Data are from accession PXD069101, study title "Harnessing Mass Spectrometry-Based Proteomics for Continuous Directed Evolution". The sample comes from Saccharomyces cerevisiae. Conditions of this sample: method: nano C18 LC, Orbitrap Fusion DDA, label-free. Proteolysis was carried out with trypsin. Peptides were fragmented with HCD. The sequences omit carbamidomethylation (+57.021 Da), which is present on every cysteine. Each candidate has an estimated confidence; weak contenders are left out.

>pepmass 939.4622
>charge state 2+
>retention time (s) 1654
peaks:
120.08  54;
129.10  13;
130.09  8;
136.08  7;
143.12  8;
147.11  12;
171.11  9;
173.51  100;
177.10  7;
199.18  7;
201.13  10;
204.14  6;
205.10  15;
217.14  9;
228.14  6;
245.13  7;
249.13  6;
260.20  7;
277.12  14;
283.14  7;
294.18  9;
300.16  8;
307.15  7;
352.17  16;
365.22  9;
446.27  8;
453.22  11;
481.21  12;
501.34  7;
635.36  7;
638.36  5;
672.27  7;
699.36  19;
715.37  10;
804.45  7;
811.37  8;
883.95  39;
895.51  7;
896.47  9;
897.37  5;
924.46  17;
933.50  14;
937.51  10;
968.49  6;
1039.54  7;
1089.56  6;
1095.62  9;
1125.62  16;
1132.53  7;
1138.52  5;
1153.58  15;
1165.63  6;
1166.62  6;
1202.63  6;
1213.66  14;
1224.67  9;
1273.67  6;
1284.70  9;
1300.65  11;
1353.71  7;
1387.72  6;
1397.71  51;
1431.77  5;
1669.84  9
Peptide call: FGFEPFGYESTDQILK
Certainty: near certain, 99%
PTMs: none | Elemental formula: C89H124N18O27 | Mass error: +11.5 ppm | Cleavages seen: 10 of 15 | Protein: NAD(P)H-hydrate epimerase (NNR1, P40165) | Residues: 230-245
Peaks accounted for: F immonium (120.08) | y1-H2O (129.10) | y1-NH3 (130.09) | Y immonium (136.08) | y1 (147.11) | a2 (177.10) | b2 (205.10) | y2 (260.20) | b3 (352.17) | a4 (453.22) | b4 (481.21) | y4 (501.34) | y12++ (699.36) | y7 (804.45) | y8 (933.50) | y10 (1153.58) | y11 (1300.65) | y12 (1397.71)